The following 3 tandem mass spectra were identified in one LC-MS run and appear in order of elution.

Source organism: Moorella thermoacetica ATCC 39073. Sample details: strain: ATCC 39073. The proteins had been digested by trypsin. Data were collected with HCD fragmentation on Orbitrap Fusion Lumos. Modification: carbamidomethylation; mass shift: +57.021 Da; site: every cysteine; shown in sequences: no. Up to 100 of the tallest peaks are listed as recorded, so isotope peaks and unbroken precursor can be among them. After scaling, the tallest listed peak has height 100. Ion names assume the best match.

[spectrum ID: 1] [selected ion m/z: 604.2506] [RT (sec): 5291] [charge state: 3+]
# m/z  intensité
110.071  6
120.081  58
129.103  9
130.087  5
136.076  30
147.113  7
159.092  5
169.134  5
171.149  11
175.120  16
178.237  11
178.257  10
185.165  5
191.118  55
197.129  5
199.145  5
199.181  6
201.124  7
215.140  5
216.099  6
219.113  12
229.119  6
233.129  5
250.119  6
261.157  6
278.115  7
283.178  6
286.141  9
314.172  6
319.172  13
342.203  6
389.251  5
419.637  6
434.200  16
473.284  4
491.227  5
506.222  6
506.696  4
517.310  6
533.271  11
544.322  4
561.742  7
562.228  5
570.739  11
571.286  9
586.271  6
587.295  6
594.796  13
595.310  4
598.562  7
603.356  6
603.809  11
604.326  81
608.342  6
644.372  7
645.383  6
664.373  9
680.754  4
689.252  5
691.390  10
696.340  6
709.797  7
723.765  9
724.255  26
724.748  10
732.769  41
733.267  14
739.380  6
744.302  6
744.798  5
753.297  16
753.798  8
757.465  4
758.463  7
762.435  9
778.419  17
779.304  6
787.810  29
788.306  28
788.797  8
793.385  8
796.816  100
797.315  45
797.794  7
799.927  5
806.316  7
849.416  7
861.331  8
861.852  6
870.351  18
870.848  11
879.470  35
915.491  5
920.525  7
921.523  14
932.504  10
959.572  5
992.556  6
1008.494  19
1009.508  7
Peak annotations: 147.113: y1+ +K; 261.157: y2+ +N; 608.342: y5+ +AYL; 739.380: y6+ +M; 570.739: y9++ +E[+37.9559]AY; 709.797: y11++ +YD; 753.297: y12++ +S; 796.816: y13++ +S; 870.351: y14++ +F; 219.113: b2+ +AF; 129.103: y1-H2O+; 130.087: y1-NH3+; 561.742: y9-H2O++; 562.228: y9-NH3++; 744.302: y12-H2O++; 787.810: y13-H2O++; 861.852: y14-NH3++; 191.118: a2+; 120.081: immonium F; 136.076: immonium Y; 744.798: y12-H2O++ isotope; 753.798: y12++ isotope; 788.306: y13-H2O++ isotope; 797.315: y13++ isotope; 870.848: y14++ isotope
First choice: AFSSYDEAYMAYLNK with a potassium ion in place of a proton (+37.956 Da); the site is not settled
Est. probability: 0.90
Close rivals: none found

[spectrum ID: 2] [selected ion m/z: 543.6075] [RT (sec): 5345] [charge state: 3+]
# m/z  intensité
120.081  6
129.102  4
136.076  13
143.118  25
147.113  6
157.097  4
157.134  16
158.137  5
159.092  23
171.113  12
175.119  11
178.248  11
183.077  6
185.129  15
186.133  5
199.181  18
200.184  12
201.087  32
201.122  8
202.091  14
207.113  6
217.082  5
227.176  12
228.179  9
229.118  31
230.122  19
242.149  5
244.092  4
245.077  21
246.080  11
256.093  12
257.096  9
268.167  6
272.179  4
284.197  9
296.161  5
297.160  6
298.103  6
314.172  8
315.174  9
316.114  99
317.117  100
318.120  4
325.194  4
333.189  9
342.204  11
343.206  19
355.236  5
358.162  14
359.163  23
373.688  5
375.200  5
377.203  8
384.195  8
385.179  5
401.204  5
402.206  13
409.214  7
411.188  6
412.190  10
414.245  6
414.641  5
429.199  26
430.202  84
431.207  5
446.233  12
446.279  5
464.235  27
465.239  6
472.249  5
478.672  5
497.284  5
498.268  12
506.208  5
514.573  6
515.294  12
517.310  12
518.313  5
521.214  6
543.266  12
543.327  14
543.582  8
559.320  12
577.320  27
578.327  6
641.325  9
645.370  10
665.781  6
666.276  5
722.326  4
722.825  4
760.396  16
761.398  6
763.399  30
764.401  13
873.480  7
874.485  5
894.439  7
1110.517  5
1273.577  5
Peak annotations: 147.113: y1+ +K; 377.203: y3+ +TE; 464.235: y4+ +S; 577.320: y5+ +L; 763.399: y6+ +W; 894.439: y7+ +M; 1110.517: y9+ +DT; 1273.577: y10+ +Y; 171.113: b2+ +AV; 284.197: b3+ +I; 355.236: b4+ +A; 129.102: y1-H2O+; 373.688: y6-NH3++; 143.118: a2+; 136.076: immonium Y; 159.092: immonium W; 465.239: y4+ isotope; 578.327: y5+ isotope; 764.401: y6+ isotope
First choice: AVIAYDTMWLSTEK selected as M+1
Est. probability: 0.99
Close rivals: none found

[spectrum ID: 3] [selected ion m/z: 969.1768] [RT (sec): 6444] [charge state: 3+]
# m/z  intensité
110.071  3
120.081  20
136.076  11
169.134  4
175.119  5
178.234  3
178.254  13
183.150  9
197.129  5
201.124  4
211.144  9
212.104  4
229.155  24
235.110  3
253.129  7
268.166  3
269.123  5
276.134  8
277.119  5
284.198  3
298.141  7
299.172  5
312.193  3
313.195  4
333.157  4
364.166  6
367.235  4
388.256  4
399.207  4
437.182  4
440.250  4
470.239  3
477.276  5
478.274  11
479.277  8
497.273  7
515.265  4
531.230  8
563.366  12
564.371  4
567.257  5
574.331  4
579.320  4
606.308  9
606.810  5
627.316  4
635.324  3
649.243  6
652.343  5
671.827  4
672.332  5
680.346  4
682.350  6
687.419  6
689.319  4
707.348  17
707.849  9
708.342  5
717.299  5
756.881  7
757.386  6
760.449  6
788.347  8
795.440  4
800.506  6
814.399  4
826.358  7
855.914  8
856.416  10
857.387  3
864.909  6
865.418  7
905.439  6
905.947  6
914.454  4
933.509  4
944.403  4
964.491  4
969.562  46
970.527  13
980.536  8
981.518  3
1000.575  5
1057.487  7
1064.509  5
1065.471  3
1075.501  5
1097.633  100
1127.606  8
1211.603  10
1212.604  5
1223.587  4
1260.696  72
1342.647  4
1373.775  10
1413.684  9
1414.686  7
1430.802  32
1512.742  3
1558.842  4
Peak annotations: 229.155: y2+ +PL; 440.250: y4+ +PN; 497.273: y5+ +G; 682.350: y7+ +GQ; 795.440: y8+ +I; 563.366: b5+; 933.509: b9+; 1211.603: b11+ +YD; 606.308: b11++; 1342.647: b12+ +M; 671.827: b12++; 1413.684: b13+ +A; 707.348: b13++; 1512.742: b14+ +V; 756.881: b14++; 814.399: b15++ +D; 864.909: b16++ +T; 914.454: b17++ +V; 211.144: y2-H2O+; 855.914: b16-H2O++; 856.416: b16-NH3++; 905.439: b17-H2O++; 268.166: int. IPG; 269.123: int. GPN; 284.198: int. VIA; 299.172: int. IGQ; 649.243: int. PGSEYD; 136.076: immonium Y; 564.371: b5+ isotope; 606.810: b11++ isotope; 672.332: b12++ isotope; 707.849: b13++ isotope; 757.386: b14++ isotope; 865.418: b16++ isotope; 905.947: b17-H2O++ isotope; 1212.604: b11+ isotope; 1414.686: b13+ isotope
First choice: RPVPIPGSEYDMAVDTVVIAIGQGPNPL
Est. probability: 0.99
Close rivals: none found